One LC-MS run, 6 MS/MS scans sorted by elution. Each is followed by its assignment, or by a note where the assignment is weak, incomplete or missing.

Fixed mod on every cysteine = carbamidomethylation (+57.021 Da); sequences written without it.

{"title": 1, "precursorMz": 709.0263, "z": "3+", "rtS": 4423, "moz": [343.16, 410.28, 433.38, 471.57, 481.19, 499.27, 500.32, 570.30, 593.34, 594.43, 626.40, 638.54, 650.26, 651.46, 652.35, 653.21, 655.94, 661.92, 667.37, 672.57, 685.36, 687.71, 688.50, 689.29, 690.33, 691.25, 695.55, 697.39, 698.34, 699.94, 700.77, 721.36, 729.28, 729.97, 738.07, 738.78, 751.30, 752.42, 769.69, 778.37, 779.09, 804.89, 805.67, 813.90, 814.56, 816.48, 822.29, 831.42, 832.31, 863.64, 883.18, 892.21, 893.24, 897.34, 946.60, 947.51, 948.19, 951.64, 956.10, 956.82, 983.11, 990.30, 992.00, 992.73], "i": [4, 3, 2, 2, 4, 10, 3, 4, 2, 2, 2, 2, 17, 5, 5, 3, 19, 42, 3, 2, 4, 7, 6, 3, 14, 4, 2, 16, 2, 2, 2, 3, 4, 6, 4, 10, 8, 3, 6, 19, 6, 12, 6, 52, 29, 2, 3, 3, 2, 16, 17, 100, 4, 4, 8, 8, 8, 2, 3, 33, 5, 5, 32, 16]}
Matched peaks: no assignments
Possible identities: no confident match

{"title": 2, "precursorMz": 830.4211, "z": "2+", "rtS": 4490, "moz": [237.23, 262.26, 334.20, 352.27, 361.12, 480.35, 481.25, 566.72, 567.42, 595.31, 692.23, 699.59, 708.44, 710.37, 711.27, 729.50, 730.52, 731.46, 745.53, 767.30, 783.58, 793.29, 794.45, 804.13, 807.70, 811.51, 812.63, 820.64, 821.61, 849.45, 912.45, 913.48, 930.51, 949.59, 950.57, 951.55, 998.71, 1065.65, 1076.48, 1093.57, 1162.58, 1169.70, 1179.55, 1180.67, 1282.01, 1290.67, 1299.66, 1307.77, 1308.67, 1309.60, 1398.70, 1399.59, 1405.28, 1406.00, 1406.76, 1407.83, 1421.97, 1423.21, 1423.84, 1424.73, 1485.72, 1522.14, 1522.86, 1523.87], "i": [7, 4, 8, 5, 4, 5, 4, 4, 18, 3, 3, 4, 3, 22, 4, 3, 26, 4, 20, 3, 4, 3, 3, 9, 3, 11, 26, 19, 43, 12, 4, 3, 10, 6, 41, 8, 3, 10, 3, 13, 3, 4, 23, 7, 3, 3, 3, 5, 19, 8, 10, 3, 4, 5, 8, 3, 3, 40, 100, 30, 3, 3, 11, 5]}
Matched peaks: no assignments
Possible identities: unknown

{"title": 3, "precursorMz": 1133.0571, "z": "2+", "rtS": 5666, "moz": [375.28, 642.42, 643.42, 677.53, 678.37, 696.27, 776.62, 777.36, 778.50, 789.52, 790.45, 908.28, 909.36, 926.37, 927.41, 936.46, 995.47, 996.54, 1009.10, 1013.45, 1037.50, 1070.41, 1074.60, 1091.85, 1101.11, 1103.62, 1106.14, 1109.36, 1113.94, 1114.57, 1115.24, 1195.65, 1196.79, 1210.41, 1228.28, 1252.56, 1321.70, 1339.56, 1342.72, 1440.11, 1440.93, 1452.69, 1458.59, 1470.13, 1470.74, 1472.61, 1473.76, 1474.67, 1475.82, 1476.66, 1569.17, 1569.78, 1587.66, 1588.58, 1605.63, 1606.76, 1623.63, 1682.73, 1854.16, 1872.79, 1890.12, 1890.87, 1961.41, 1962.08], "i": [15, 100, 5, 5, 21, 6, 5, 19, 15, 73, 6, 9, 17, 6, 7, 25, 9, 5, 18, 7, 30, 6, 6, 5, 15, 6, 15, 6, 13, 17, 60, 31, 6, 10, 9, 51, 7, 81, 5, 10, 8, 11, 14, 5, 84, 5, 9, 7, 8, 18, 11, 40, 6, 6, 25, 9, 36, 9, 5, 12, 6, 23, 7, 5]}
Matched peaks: no assignments
Possible identities: no peptide assigned

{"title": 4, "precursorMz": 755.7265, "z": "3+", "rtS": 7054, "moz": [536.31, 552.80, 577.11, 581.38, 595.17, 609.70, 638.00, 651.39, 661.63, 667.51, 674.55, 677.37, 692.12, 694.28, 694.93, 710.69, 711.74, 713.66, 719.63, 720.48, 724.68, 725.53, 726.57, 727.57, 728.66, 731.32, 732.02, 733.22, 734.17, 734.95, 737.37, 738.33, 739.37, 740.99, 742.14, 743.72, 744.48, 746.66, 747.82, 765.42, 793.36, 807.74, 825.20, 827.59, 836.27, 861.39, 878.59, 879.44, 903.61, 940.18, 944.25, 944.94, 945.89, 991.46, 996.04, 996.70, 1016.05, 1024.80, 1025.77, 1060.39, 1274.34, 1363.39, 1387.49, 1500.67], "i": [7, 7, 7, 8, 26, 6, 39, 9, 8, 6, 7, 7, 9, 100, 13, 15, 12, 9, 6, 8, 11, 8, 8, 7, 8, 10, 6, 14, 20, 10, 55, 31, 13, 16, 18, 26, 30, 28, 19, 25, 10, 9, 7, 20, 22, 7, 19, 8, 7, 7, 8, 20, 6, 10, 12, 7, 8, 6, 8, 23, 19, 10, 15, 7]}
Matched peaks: y4+ 536.31, y5+ 651.39, y6+ 765.42, y7+ 878.59, y8+ 991.46, y9++ 552.80, y12++ 731.32, y14++ 836.27, b5+ 595.17, b6+ 692.12, b10++ 581.38, b11++ 638.00, b12+ 1387.49, b12++ 694.28, b13+ 1500.67, b14++ 807.74, b17++ 996.04, b18++ 1060.39, y7-NH3+ 861.39, b5-H2O+ 577.11, y7+ isotope 879.44
Possible identities:
1. MSFTQPINEILILNDNFQK: near certain, 99%
Monoisotopic mass: 2264.1511 Da | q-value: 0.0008

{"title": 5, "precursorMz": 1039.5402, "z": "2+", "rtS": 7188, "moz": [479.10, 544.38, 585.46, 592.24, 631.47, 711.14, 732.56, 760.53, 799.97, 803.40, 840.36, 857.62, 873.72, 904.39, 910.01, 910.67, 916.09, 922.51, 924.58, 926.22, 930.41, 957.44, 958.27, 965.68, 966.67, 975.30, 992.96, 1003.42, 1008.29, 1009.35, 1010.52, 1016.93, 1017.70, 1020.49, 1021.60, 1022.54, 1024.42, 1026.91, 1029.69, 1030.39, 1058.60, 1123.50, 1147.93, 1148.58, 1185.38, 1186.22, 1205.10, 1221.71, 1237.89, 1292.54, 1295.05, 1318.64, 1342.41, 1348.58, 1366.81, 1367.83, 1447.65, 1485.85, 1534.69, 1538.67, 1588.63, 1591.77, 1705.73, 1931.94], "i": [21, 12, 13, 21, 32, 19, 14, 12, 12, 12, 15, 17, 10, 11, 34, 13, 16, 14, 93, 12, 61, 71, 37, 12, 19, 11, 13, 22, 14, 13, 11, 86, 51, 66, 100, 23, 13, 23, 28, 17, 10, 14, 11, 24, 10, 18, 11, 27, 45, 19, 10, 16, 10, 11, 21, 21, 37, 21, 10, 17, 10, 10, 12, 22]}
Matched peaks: y5+ 544.38, y6+ 631.47, y7+ 760.53, y9+ 930.41, y10+ 1058.60, y11+ 1221.71, y12+ 1292.54, y14+ 1538.67, y17++ 924.58, b9+ 1020.49, b10+ 1148.58, b12+ 1318.64, b13+ 1447.65, b14+ 1534.69, b15+ 1591.77, b16+ 1705.73, b18+ 1931.94, prec-H2O++ 1030.39
Possible identities:
1. MVPIVDMAYQGLESGNLLK: near certain, 99%
Monoisotopic mass: 2077.0588 Da | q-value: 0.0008

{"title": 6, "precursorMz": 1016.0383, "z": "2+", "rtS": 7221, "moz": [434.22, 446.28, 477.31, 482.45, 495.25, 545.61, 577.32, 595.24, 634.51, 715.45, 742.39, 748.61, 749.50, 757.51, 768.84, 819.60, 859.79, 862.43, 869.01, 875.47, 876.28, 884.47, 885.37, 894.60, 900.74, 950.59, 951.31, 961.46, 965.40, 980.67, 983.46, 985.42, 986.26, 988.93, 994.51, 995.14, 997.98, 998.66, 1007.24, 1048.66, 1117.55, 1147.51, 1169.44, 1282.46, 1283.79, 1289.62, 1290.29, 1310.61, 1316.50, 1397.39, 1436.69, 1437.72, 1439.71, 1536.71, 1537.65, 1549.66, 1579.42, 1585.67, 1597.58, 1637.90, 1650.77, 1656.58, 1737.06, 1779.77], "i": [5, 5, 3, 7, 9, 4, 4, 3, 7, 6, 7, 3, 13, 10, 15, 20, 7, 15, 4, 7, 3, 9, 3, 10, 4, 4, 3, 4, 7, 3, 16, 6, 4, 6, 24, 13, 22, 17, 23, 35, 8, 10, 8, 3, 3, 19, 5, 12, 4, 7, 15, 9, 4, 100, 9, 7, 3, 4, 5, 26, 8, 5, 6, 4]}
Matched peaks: y4+ 434.22, y6+ 634.51, y7+ 749.50, y8+ 862.43, y9+ 961.46, y10+ 1048.66, y11+ 1147.51, y12+ 1310.61, y13+ 1439.71, y14+ 1536.71, y14++ 768.84, y15+ 1637.90, y15++ 819.60, y16+ 1737.06, y16++ 869.01, b4+ 495.25, b7+ 884.47, b8+ 983.46, b10+ 1169.44, b11+ 1282.46, b4-H2O+ 477.31, b8-H2O+ 965.40, b16-H2O+ 1779.77, prec-H2O++ 1007.24, b7+ isotope 885.37, y14+ isotope 1537.65
Possible identities:
1. FFVTPEYVSVLDSLSLSK: near certain, 99%
Monoisotopic mass: 2030.0612 Da | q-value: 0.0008

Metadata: The sample was obtained from Saccharomyces cerevisiae. The sample: run type: fraction series; material: daughter cells; time: one synchronized cell cycle from virgin G1 cells; fraction: 4. Enzyme used for proteolysis: trypsin. Run on LTQ Orbitrap. Fragment tolerance: 0.5 m/z.